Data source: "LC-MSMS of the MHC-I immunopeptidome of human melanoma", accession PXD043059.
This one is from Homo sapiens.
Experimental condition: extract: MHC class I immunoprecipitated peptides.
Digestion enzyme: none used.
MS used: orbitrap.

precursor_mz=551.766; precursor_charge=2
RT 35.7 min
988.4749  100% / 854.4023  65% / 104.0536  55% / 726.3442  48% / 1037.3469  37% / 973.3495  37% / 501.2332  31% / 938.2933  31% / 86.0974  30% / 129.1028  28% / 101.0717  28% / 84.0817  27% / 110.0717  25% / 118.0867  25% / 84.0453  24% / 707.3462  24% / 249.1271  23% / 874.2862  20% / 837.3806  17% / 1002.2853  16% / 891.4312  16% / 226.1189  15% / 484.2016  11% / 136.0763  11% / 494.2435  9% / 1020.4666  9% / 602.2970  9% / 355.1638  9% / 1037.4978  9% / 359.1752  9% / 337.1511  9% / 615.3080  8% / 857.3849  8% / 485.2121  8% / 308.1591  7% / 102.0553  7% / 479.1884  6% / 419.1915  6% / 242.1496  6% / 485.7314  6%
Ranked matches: {"KENEPQQMV": 0.99}
Chemical formula: C45H75N13O17S
Intensity explained: 45%
Bond coverage: 4 of 8
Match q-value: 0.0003
Protein match: Zinc finger protein 106 (ZNF106, Q9H2Y7)
Residues: 884-892
Precursor neutral mass: 1101.517 Da
Stretches of unproven order: K1-E4, P5-Q6
Assignments: imm. E-H2O at 84.0453, imm. K-NH3 at 84.0817, imm. Q at 101.0717, imm. E at 102.0553, imm. M at 104.0536, y(1) at 118.0867, y(2) at 249.1271, b(3)-NH3 at 355.1638, y(3)-H2O at 359.1752, b(7)-NH3^2 at 419.1915, b(4)-NH3 at 484.2016, b(4) at 501.2332, y(5) at 602.2970, b(6) at 726.3442, b(7)-NH3 at 837.3806, b(7) at 854.4023